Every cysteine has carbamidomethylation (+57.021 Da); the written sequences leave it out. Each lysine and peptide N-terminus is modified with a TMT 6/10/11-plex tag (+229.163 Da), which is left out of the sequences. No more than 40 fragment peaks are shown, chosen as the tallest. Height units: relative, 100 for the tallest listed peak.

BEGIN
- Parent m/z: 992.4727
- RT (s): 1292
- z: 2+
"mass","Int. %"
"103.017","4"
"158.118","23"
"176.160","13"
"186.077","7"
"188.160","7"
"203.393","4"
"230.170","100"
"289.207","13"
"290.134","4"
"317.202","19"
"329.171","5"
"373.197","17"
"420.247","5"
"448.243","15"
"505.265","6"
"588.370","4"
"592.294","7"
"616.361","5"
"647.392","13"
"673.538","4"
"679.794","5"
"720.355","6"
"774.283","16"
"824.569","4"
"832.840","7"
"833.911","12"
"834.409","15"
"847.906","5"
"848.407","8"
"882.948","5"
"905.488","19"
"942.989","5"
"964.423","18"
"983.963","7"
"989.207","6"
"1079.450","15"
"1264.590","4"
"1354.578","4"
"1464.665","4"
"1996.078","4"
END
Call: SMGSQEDDSGNKPSS (firm, 99%)
Mods: only the fixed ones; Precursor mass error: +2.6 ppm; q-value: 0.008; Source protein: COP9 signalosome complex subunit 3 (Cops3, O88543)
Labelled peaks: 290.134 -> y3, 647.392 -> y4, 905.488 -> y7, 1264.590 -> y10, 317.202 -> b1, 448.243 -> b2, 505.265 -> b3, 592.294 -> b4, 720.355 -> b5, 964.423 -> b7, 1079.450 -> b8, 847.906 -> b12^2, 289.207 -> a1, 420.247 -> a2, 983.963 -> prec-17^2, 616.361 -> int. SGNK, 230.170 -> intact tag, 848.407 -> b12^2 iso1

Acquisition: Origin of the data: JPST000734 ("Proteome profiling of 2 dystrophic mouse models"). The specimen is from Mus musculus. Sample conditions: strain: C57BL/6 background; material: tibialis anterior muscle; health: mixed: healthy and Duchenne muscular dystrophy models; time: 80 weeks of age; multiplexed genotypes: wild type, mdx, mdx52 (3 mice each); fraction: IEF fraction 12. The protein sample was treated with trypsin for digestion. Setup: Q Exactive, HCD.